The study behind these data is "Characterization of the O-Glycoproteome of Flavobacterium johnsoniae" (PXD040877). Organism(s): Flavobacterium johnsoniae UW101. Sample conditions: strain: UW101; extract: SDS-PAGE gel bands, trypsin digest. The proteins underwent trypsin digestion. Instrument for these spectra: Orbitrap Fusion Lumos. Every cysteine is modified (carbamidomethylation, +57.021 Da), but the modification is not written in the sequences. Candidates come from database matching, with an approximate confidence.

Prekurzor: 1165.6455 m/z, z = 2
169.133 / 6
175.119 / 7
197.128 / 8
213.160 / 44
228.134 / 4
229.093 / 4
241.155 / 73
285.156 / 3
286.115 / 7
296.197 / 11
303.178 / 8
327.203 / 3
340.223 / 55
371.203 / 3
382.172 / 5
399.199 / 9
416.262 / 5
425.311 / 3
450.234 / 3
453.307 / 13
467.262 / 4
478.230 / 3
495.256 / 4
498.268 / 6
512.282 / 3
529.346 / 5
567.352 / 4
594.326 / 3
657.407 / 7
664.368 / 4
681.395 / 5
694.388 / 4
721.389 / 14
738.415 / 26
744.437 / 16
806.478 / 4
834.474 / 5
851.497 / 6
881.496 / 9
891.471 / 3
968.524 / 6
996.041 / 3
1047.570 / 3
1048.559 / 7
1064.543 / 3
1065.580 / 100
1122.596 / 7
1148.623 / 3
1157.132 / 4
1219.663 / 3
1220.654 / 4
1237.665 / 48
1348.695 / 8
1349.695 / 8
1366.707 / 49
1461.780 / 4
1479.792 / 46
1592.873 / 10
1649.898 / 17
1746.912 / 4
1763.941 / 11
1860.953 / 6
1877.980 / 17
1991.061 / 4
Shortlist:
#1 [Delta:H(2)C(2)]-TIVINNGLLEATPSHSQLIQR [85%]
#2 another sequence or form [15%]
Precursor mass error: +0.5 ppm | Matched intensity: 89% | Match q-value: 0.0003 | Protein: Fibronectin, type III domain protein (Fjoh_2054, A5FI78) | Precursor neutral mass: 2329.276 Da
Fragment matches: 175.119 (y1), 303.178 (y2), 416.262 (y3), 529.346 (y4), 657.407 (y5), 744.437 (y6), 881.496 (y7), 968.524 (y8), 1065.580 (y9), 1237.665 (y11), 1366.707 (y12), 1479.792 (y13), 1592.873 (y14), 1649.898 (y15), 1763.941 (y16), 1877.980 (y17), 1991.061 (y18), 996.041 (y18(2+)), 241.155 (b2), 340.223 (b3), 453.307 (b4), 567.352 (b5), 681.395 (b6), 738.415 (b7), 851.497 (b8), 1047.570 (y9-H2O), 1048.559 (y9-NH3), 1148.623 (y10-H2O), 1219.663 (y11-H2O), 1348.695 (y12-H2O), 1461.780 (y13-H2O), 1746.912 (y16-NH3), 1860.953 (y17-NH3), 664.368 (b6-NH3), 721.389 (b7-NH3), 834.474 (b8-NH3), 213.160 (a2), 425.311 (a4), 1157.132 (prec-NH3(2+)), 228.134 (IN internal), 229.093 (NN internal), 285.156 (NGL internal), 286.115 (NNG internal), 327.203 (VIN internal), 399.199 (INNG internal), 1349.695 (y12-H2O 13C)